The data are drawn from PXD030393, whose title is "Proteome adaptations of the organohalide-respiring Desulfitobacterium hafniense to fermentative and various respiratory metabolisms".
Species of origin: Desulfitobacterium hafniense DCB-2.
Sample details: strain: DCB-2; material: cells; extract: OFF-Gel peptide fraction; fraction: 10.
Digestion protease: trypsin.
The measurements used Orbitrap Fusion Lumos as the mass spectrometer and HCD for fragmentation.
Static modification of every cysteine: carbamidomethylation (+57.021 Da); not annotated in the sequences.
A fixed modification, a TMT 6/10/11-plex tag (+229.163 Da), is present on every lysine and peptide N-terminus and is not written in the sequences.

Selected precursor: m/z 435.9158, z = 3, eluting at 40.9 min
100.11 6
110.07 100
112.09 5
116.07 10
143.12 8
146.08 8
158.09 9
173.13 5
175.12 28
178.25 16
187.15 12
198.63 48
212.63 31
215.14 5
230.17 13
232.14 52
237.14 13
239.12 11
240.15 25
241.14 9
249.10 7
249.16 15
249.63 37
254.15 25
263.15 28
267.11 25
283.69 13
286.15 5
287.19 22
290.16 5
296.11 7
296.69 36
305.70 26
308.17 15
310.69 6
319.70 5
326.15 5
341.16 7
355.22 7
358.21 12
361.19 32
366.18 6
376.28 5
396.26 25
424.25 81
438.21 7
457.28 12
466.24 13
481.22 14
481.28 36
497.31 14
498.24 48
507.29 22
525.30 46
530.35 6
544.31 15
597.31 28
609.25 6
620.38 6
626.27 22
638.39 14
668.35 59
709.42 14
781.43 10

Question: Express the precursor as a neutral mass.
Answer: The neutral mass is 1304.726 Da, from (m/z − 1.00728) × 3.

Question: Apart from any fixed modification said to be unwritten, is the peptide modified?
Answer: No, none.

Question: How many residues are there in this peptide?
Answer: 10 residues in total.

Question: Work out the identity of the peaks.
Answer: y1 = 175.12 | y2 = 232.14 | y3 = 361.19 | y4 = 498.24 | y4++ = 249.63 | y5 = 597.31 | y6 = 668.35 | y7 = 781.43 | b1 = 287.19 | b2 = 424.25 | b2++ = 212.63 | b3 = 525.30 | b3++ = 263.15 | b4 = 638.39 | b4++ = 319.70 | b5 = 709.42 | b5++ = 355.22 | y1-NH3 = 158.09 | y4-NH3 = 481.22 | b3-H2O = 507.29 | b3-H2O++ = 254.15 | b4-H2O = 620.38 | b4-H2O++ = 310.69 | a2 = 396.26 | a3 = 497.31 | internal-TI-CO = 187.15 | internal-TI = 215.14 | internal-VH = 237.14 | internal-HT = 239.12 | internal-HE-H2O = 249.10 | internal-HE = 267.11 | internal-AVH = 308.17 | internal-VHE = 366.18 | immonium H = 110.07 | immonium R-NH3 = 112.09 | tag ion = 230.17

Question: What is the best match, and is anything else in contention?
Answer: GHTIAVHEGR (firm)

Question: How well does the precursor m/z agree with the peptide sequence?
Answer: The m/z should be 435.9124 in theory, so the error is +7.9 ppm.

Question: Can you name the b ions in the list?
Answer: b1, b2, b3, b4 and b5.